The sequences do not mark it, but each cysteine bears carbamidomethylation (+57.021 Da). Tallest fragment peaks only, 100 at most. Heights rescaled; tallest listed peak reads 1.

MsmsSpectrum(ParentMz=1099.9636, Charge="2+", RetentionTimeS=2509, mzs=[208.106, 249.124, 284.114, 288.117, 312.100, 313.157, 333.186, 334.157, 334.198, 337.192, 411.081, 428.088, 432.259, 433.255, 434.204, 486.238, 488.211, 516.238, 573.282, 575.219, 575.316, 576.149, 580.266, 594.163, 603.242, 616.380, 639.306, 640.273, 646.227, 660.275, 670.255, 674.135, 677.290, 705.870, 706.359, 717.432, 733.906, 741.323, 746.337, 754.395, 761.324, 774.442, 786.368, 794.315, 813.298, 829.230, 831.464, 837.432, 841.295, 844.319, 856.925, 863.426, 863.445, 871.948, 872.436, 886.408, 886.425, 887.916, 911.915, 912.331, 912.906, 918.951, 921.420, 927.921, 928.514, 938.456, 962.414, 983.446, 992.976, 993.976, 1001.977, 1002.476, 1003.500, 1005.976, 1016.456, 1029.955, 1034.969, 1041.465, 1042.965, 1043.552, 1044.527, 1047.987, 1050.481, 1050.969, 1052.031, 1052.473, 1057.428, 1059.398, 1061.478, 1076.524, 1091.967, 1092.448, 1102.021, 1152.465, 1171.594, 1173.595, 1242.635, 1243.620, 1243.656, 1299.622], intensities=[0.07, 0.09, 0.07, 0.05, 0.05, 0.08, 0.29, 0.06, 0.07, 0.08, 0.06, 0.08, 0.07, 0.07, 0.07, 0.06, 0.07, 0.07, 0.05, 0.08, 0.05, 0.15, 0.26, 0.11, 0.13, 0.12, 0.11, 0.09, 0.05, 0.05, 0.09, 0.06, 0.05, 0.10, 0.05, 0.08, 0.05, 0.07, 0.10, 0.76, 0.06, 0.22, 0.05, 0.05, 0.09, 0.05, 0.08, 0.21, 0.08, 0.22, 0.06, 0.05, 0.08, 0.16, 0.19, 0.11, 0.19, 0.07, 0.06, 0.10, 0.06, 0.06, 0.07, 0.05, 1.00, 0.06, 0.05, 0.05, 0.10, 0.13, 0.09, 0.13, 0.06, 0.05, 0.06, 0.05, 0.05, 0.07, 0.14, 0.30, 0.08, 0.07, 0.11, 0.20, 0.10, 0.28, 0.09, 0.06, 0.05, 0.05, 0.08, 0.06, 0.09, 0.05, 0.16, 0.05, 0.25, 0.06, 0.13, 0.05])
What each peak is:
928.514,y10
754.395,y16^2
1043.552,y11
333.186,y3
1242.635,y13
774.442,y8
837.432,y18-H3PO4^2
1050.969,p-H3PO4^2
886.425,y18^2
1171.594,y12
616.380,y6
594.163,b5-H3PO4
705.870,y15^2
831.464,y9
428.088,b3
717.432,y7
432.259,y4
674.135,b5-H2O
Possible sequences:
1. EMS(ph)PS(ph)PPAAQDPGGTALVSAR (confidence 99%)
Modified residues: phosphorylation on S3 and phosphorylation on S5; Precursor error: +0.5 ppm; Protein's organism: Homo sapiens; Neutral mass: 2197.913 Da; Order not shown by the fragments: E1-S3, P4-S5, P7-A8, A16-L17, S19-R21

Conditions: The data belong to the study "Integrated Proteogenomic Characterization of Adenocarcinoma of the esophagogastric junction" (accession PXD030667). Sampled organism(s): Homo sapiens. Digestion: trypsin. The instrument in this experiment was autoflex.